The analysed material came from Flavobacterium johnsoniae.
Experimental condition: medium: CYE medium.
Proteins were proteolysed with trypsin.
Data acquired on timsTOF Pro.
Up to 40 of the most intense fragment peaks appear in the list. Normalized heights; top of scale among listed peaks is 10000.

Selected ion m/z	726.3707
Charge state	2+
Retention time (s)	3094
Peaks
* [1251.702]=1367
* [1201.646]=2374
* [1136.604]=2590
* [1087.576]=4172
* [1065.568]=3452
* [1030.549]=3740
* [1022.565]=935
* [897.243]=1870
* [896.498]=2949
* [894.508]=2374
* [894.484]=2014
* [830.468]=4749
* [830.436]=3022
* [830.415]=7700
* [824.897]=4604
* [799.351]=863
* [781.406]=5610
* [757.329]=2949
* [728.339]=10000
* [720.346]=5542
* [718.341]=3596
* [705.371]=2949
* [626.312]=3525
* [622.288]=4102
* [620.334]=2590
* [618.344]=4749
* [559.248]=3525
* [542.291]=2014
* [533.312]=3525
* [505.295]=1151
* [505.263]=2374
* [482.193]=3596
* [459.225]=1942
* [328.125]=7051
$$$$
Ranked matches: {"SDINQLYLETQK": 0.99}
Modified residues: none | Elemental formula: C63H102N16O23 | Theoretical neutral mass: 1450.7304 Da | Share of listed intensity explained: 15% | Backbone bonds with an ion: 6 of 11 | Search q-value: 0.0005 | Precursor neutral mass: 1450.727 Da | Order not shown by the fragments: S1-I3, E9-K12
Matched peaks: 505.263 -> y4, 618.344 -> y5, 781.406 -> y6, 894.484 -> y7, 1022.565 -> y8, 1136.604 -> y9